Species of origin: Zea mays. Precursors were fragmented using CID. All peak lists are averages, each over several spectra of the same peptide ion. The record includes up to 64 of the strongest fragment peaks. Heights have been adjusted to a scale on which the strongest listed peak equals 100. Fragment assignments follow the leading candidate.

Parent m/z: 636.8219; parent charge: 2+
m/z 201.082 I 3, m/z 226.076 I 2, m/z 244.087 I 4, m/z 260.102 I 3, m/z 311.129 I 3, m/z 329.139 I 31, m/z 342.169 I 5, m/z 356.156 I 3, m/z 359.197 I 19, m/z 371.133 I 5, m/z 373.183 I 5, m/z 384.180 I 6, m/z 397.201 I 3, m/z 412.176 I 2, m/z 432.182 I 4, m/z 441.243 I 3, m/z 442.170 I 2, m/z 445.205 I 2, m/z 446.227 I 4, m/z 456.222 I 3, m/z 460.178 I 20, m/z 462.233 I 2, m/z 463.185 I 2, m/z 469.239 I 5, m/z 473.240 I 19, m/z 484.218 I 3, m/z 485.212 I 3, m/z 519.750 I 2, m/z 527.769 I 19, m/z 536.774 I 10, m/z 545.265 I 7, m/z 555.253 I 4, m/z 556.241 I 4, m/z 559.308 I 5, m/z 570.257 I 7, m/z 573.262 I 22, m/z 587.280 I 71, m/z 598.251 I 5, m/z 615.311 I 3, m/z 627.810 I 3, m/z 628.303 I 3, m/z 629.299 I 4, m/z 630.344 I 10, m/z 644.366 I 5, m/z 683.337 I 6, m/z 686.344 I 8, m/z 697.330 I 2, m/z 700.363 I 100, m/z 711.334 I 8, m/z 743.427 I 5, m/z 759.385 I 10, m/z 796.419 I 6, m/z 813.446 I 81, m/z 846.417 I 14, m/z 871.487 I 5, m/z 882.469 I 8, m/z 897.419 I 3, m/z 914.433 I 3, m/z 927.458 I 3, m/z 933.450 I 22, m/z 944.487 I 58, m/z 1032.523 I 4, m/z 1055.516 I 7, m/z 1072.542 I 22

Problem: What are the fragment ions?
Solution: y3 +PSR at 359.197 | y4 +N at 473.240 | y5 +N at 587.280 | y6 +I at 700.363 | y7 +L at 813.446 | y8 +M at 944.487 | y9 +Q at 1072.542 | y9(2+) at 536.774 | b2 +AE at 201.082 | b3 +Q at 329.139 | b4 +M at 460.178 | b5 +L at 573.262 | b6 +I at 686.344 | b8 +NN at 914.433 | y3-NH3 at 342.169 | y5-NH3 at 570.257 | y6-NH3 at 683.337 | y7-NH3 at 796.419 | y8-NH3 at 927.458 | y9-NH3 at 1055.516 | y9-H2O(2+) at 527.769 | b3-H2O at 311.129 | b4-H2O at 442.170 | b5-H2O at 555.253 | b5-NH3 at 556.241 | a4 at 432.182 | a5 at 545.265 | p-H2O(2+) at 627.810 | p-NH3(2+) at 628.303 | int(QM) at 260.102 | int(QML) at 373.183

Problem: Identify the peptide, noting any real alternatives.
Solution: AEQMLINNPSR
ID confidence: 0.99

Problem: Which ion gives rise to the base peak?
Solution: Ion: y6. m/z: 700.363. Corresponds to the last 6 residues (INNPSR), charge 1+.

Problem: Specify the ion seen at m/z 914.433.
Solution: Identity of m/z 914.433: b8 - the first 8 residues (AEQMLINN), charge 1+.

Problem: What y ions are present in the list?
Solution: y3, y4, y5, y6, y7, y8 and y9.

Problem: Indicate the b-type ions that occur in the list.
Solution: b2, b3, b4, b5, b6 and b8.